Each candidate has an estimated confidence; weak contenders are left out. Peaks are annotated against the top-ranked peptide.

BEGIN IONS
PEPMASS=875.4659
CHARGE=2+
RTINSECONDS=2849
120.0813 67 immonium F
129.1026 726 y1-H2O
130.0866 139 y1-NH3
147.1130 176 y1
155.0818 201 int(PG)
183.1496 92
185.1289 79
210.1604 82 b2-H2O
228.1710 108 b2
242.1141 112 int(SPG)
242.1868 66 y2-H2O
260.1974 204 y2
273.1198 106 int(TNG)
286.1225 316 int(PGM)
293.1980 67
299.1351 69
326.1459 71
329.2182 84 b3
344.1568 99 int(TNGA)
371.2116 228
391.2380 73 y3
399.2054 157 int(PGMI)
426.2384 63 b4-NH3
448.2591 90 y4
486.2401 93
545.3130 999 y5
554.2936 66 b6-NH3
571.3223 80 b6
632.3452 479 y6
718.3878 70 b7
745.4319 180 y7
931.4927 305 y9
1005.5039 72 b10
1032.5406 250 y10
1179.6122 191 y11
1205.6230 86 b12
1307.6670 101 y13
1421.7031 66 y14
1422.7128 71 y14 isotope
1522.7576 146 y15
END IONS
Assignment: KVTNGAFTGEISPGMIK
Assignment confidence: very strong
PTMs: none | Molecular formula: C77H128N20O24S

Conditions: Sampled organism(s): Homo sapiens. Fragmentation type: HCD.